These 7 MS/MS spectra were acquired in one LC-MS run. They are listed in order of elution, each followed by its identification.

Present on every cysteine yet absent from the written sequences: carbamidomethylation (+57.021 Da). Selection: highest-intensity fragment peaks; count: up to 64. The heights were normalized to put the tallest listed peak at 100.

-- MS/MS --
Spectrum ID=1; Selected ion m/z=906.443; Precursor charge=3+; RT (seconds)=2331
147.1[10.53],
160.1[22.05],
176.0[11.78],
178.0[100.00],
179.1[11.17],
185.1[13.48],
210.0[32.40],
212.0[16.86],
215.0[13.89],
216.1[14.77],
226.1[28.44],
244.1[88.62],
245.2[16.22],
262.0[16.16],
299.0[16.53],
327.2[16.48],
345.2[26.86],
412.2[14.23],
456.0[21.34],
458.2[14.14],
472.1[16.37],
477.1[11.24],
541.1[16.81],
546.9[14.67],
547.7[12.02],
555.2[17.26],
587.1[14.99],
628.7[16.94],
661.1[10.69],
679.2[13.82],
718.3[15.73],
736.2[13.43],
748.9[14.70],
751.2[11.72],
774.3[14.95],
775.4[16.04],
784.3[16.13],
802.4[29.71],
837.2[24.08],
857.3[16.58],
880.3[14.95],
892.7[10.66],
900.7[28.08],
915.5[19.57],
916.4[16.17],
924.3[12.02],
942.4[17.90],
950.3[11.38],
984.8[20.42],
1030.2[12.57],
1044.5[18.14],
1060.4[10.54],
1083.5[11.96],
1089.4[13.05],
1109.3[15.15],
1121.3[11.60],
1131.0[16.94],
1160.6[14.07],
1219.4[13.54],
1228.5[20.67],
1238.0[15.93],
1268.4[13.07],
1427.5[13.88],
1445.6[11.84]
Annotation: 147.1 = y1; 244.1 = y2; 345.2 = y3; 802.4 = y7; 915.5 = y8; 1044.5 = y9; 1030.2 = y18 2+; 774.3 = b7; 628.7 = b11 2+; 679.2 = b12 2+; 736.2 = b13 2+; 837.2 = b15 2+; 1131.0 = b20 2+; 226.1 = y2-H2O; 327.2 = y3-H2O; 212.0 = b2-H2O; 458.2 = y4 or y8 2+; 900.7 = precursor-H2O 3+
Call: KTSQLTDHSEETNSDELSKELTPK, probability 0.99
Order not fixed by the main ion series: K1-T6, H8-E11, S14-D15, S18-E20

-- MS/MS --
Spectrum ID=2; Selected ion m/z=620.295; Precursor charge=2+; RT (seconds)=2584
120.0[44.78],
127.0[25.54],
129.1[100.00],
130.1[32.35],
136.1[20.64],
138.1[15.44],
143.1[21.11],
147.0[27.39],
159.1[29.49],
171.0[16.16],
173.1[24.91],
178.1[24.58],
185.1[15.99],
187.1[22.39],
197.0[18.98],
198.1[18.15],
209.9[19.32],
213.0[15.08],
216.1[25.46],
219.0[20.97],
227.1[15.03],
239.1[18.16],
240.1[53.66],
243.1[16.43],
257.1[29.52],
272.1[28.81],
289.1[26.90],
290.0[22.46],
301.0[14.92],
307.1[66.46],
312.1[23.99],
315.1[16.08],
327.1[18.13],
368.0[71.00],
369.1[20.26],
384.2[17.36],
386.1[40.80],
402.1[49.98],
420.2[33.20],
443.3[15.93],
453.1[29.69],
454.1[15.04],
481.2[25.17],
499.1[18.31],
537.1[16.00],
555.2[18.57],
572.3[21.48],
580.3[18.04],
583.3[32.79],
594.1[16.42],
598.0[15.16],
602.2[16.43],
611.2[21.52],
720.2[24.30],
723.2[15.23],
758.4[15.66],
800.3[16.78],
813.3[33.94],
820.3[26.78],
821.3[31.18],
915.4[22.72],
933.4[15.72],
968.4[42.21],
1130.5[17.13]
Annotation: 147.0 = y1; 307.1 = y2; 420.2 = y3; 583.3 = y4; 720.2 = y5; 821.3 = y6; 968.4 = y7; 173.1 = b2; 272.1 = b3; 820.3 = b7; 933.4 = b8; 129.1 = y1-H2O; 289.1 = y2-H2O; 915.4 = b8-H2O; 611.2 = precursor-H2O 2+; 120.0 = immonium F; 136.1 = immonium Y
Call: GDVFTHYICK, probability 0.99
Order not fixed by the main ion series: G1-D2

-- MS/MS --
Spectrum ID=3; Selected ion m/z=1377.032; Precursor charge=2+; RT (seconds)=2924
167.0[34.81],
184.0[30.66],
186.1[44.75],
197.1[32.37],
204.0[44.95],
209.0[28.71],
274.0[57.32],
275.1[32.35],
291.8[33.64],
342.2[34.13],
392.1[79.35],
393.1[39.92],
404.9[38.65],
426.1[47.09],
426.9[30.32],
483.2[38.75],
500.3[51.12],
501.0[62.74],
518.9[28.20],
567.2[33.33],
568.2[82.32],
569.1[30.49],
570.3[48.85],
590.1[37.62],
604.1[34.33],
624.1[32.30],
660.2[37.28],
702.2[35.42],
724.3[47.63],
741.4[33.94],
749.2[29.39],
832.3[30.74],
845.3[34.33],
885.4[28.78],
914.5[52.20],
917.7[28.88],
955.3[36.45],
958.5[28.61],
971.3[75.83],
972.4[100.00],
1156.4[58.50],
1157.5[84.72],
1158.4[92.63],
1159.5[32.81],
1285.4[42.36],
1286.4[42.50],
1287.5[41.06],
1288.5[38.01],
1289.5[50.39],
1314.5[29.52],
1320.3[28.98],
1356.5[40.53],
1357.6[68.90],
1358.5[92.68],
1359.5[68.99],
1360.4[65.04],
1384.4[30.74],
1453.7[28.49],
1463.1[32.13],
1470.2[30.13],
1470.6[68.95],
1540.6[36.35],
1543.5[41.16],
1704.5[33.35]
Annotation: 568.2 = y4; 724.3 = y6; 971.3 = y8; 1156.4 = y10; 1285.4 = y11; 1356.5 = y12; 1540.6 = y14; 501.0 = b5; 209.0 = b2-H2O; 426.1 = b4-H2O; 483.2 = b5-H2O; 569.1 = y4 13C; 1286.4 = y11 13C
Call: EPGCGCCMTCALAEGQSCGVYTER, probability 0.90
Order not fixed by the main ion series: E1-G5, C6-C10, A11-L12, G15-Q16, S17-C18, G19-V20, Y21-R24

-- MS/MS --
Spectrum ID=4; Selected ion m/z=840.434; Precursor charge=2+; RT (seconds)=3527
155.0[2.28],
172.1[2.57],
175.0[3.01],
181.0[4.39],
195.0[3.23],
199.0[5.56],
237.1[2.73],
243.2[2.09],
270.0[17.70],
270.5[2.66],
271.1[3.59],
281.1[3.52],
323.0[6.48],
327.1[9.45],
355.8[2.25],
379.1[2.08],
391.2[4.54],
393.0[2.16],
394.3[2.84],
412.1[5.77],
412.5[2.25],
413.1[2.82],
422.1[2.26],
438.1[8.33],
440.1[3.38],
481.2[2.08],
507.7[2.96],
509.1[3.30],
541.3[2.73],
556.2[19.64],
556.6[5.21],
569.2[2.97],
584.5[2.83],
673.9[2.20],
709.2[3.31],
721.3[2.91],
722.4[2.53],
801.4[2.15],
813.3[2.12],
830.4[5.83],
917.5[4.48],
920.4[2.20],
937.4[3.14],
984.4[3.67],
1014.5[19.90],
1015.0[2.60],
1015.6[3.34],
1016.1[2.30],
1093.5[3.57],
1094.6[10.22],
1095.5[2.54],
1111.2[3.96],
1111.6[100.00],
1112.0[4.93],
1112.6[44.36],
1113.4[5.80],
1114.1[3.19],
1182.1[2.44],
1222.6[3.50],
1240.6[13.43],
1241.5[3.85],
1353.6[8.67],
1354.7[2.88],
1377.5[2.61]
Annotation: 175.0 = y1; 391.2 = y3; 830.4 = y7; 917.5 = y8; 1014.5 = y9; 1111.6 = y10; 556.2 = y10 2+; 1240.6 = y11; 1353.6 = y12; 155.0 = b2; 327.1 = b4; 440.1 = b5; 569.2 = b6; 813.3 = y7-NH3; 1093.5 = y10-H2O; 1094.6 = y10-NH3; 1222.6 = y11-H2O; 422.1 = b5-H2O; 412.1 = a5; 1095.5 = y10-NH3 13C; 1241.5 = y11 13C; 1354.7 = y12 13C
Call: GPGDLEPPSNLVLSER, probability 0.99
Order not fixed by the main ion series: G1-P2, G3-D4, N10-L13, S14-E15

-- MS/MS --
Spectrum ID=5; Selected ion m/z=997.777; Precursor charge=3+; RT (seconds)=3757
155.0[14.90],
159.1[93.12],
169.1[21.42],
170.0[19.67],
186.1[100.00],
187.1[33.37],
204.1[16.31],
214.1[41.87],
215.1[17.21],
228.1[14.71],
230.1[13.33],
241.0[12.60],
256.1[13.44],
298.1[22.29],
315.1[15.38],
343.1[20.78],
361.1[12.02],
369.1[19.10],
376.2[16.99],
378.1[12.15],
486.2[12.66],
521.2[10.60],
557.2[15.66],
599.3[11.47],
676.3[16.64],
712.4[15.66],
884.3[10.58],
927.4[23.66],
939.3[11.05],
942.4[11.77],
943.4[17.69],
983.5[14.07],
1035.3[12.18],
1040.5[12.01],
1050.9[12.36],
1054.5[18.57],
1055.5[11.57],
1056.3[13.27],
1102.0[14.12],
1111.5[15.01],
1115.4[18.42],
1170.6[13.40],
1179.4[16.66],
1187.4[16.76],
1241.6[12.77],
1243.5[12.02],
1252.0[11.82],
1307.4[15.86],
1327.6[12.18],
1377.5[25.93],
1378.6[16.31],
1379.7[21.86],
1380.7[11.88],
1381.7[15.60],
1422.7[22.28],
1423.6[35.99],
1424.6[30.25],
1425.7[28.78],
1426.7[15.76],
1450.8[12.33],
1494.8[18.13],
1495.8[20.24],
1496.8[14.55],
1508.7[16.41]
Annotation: 376.2 = y3; 676.3 = y5; 927.4 = y7; 1040.5 = y8; 1111.5 = y9; 1377.5 = y11; 1508.7 = y12; 1050.9 = y17 2+; 1187.4 = y20 2+; 1252.0 = y21 2+; 361.1 = b3; 1054.5 = b9; 343.1 = b3-H2O; 521.2 = y4-H2O or y8 2+; 159.1 = immonium W; 1055.5 = b9 13C; 1378.6 = y11 13C
Call: SSWQEGDTYACVVMHEALHNHYTQK, probability 0.99
Order not fixed by the main ion series: S1-W3, G6-T8, A10-V13, H15-E16, H19-N20, H21-Y22, T23-K25

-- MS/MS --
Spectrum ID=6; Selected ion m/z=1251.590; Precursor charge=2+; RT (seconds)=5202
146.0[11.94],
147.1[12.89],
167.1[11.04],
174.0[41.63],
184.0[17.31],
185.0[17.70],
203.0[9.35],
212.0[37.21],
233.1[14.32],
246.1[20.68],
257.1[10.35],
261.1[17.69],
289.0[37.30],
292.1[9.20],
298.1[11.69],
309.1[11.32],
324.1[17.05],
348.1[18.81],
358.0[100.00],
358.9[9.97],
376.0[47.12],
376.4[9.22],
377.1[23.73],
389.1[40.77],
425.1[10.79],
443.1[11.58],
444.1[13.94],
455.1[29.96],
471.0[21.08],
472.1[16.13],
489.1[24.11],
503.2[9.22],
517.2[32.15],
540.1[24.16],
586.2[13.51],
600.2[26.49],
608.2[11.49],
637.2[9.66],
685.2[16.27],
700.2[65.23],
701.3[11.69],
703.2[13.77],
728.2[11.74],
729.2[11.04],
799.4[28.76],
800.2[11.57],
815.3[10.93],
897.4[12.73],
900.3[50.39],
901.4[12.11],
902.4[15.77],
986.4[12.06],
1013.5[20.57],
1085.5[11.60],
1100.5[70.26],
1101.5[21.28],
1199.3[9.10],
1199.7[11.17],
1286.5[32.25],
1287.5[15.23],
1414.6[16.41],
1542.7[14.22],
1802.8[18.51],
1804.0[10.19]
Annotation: 147.1 = y1; 246.1 = y2; 540.1 = y4; 799.4 = y6; 900.3 = y7; 1013.5 = y8; 1100.5 = y9; 1199.7 = y10; 600.2 = y10 2+; 1286.5 = y11; 1414.6 = y12; 1542.7 = y13; 902.4 = y15 2+; 174.0 = b1; 289.0 = b2; 376.0 = b3; 489.1 = b4; 586.2 = b5; 358.0 = b3-H2O; 146.0 = a1; 261.1 = a2; 348.1 = a3; 700.2 = y5 or b6; 1802.8 = y15 or b16; 358.9 = b3-H2O 13C; 800.2 = y6 13C; 901.4 = y7 13C; 1101.5 = y9 13C; 1287.5 = y11 13C
Call: (ac)-MDSLPNPYQQSVSLTVCYMVK, probability 0.99
Order not fixed by the main ion series: P7-Y8, V16-C17, Y18-M19

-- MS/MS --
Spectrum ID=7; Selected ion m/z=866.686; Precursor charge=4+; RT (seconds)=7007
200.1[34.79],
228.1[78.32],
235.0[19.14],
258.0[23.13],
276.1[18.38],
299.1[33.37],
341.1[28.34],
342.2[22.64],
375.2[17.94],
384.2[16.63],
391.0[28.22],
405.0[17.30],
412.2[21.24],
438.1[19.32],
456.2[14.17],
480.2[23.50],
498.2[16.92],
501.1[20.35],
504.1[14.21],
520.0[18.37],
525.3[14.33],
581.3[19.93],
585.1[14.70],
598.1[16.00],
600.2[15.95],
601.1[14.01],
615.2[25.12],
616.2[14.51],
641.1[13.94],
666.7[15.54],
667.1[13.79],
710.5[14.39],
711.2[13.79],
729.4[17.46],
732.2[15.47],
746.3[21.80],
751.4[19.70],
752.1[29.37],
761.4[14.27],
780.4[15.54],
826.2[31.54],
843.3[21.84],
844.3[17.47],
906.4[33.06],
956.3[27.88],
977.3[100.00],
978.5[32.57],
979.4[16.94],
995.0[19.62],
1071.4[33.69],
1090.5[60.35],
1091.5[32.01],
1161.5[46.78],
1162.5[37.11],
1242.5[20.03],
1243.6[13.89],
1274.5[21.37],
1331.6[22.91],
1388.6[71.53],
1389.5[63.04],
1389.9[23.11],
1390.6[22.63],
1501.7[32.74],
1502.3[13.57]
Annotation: 480.2 = y4; 746.3 = y6; 906.4 = y7; 977.3 = y8; 1090.5 = y9; 1161.5 = y10; 581.3 = y10 2+; 1274.5 = y11; 1331.6 = y12; 1388.6 = y13; 1501.7 = y14; 751.4 = y14 2+; 995.0 = y18 2+; 456.2 = b4; 843.3 = b8; 956.3 = b9; 1071.4 = b10; 228.1 = y2-H2O; 375.2 = y3-H2O; 438.1 = b4-H2O; 525.3 = b5-H2O; 641.1 = b6-NH3; 978.5 = y8 13C; 1091.5 = y9 13C; 1162.5 = y10 13C; 1389.5 = y13 13C
Call: LDLNSDGQLDFQEFLNLIGGLAIACHESFVK, probability 0.99
Order not fixed by the main ion series: L1-N4, S5-Q8, F11-E13, F14-L17, H26-E27, S28-K31

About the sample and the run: Cleaved with trypsin. The peptide ions were fragmented by HCD. MS2 resolution: low (0.5 m/z tolerance).